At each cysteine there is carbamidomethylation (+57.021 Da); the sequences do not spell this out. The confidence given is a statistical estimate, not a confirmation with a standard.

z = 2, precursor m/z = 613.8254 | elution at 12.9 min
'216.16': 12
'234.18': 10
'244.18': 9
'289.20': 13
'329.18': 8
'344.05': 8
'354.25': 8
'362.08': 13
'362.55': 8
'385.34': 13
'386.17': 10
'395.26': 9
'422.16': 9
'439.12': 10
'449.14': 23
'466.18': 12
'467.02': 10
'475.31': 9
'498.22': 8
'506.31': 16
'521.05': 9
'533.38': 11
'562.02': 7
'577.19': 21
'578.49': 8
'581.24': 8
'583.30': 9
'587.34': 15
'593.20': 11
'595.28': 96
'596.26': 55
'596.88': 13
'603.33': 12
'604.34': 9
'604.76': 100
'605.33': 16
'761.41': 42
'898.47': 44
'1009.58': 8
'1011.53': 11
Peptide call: SQLHSAQSVAAK (prob. 99%)
Modifications: none
Calculated monoisotopic mass: 1225.6415 Da
Matched intensity: 43%
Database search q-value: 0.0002
Protein: Phospholipid-transporting ATPase (AB1Y20_015237, A0AB34JZY8)
Location: 1267-1278
Species: Prymnesium parvum
Precursor neutral mass: 1225.636 Da
Peak labels:
604.76,precursor-H2O(2+)
898.47,y9
761.41,y8
449.14,b4-NH3
506.31,y10(2+)
289.20,y3
466.18,b4
216.16,b2
603.33,y6
1011.53,y10
475.31,y5
1009.58,b10
329.18,b3

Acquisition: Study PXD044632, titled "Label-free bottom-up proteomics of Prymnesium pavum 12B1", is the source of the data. Sample organism: Prymnesium parvum. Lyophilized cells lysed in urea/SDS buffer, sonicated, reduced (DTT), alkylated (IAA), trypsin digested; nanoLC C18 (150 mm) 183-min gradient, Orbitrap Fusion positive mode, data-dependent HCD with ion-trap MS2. Experimental condition: strain: 12B1; material: lyophilized cell pellet; extract: tryptic peptides (urea/SDS lysate). For digestion, trypsin was used. Instrument used: Orbitrap Fusion. Fragmentation used: CID. Fragment tolerance: 0.5 m/z.